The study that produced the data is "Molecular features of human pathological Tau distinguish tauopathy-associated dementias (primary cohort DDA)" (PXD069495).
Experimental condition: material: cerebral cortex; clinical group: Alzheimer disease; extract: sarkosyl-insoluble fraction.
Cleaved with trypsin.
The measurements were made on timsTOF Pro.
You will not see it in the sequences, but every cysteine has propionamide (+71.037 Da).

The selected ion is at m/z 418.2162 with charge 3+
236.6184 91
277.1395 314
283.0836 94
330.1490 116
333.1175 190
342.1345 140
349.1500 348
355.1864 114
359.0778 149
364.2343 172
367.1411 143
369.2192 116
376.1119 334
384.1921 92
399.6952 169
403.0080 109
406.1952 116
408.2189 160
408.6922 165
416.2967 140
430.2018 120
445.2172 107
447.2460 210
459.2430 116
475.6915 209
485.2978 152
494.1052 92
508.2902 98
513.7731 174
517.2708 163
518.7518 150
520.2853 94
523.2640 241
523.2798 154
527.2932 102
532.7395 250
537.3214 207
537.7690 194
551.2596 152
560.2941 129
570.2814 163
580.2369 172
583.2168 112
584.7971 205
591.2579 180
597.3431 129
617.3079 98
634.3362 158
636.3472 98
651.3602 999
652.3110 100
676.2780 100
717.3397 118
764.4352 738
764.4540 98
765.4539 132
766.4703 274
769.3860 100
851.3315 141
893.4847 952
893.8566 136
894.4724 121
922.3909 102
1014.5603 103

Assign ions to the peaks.
349.1500  NAY internal
447.2460  y_7++
520.2853  y_4-NH3+
537.3214  y_4+
570.2814  y_9++
634.3362  y_5-NH3+
651.3602  y_5+
764.4352  y_6+
893.4847  y_7+

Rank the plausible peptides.
LDMEINAYRK (99%)

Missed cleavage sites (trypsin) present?
1, located after R9.